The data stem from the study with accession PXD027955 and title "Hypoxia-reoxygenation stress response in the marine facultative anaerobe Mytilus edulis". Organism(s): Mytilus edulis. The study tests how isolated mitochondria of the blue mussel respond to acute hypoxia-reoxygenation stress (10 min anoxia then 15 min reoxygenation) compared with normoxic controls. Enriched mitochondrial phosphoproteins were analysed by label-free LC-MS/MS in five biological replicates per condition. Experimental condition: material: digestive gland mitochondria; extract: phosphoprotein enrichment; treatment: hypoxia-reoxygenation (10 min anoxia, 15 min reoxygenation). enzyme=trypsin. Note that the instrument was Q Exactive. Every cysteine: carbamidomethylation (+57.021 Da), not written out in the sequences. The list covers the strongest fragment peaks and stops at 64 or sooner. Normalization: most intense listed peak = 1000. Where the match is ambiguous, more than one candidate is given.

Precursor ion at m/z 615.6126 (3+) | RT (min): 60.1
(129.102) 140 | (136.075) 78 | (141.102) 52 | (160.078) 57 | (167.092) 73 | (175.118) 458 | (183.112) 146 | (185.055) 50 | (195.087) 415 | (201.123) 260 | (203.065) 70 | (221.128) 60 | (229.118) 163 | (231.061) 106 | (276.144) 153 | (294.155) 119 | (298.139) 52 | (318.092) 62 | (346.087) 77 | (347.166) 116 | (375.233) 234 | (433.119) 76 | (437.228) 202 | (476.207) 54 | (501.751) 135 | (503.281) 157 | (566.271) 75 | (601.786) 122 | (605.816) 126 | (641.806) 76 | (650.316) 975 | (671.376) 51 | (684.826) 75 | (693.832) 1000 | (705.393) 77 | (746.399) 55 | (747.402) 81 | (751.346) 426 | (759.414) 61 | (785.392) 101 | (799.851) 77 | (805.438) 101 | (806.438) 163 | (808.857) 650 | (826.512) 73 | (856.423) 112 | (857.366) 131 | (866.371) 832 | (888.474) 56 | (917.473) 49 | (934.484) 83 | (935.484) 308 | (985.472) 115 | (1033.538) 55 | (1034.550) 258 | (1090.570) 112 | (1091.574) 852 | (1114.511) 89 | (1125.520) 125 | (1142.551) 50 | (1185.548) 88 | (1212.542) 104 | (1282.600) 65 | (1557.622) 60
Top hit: IDDDSPAEEAGLREGDR
Confidence: very high, 99%
Mods: none; Formula: C73H117N23O33; Mass error: -1.3 ppm; Explained intensity: 60%; Cleavages seen: 12 of 16; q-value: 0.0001; From protein: SLC9A3R1 (MEDL_3036, A0A8S3PUB7); Location: 227-243; Taxon: Mytilus edulis; Residues whose order the peaks leave open: A10-R13, G15-D16
Fragment annotation:
175.118,y_1+
347.166,y_3+
476.207,y_4+
437.228,y_8++
501.751,y_9++
566.271,y_10++
601.786,y_11++
650.316,y_12++
693.832,y_13++
751.346,y_14++
808.857,y_15++
866.371,y_16++
229.118,b_2+
785.392,y_7-NH3+
856.423,y_8-NH3+
985.472,y_9-NH3+
1114.511,y_10-NH3+
1185.548,y_11-NH3+
1282.600,y_12-NH3+
641.806,y_12-NH3++
684.826,y_13-H2O++
799.851,y_15-H2O++
857.366,y_16-H2O++
201.123,a_2+
185.055,int(DS-H2O)
203.065,int(DS)
231.061,int(DD)
298.139,int(PAE)
318.092,int(DDS)
346.087,int(DDD)
433.119,int(DDDS)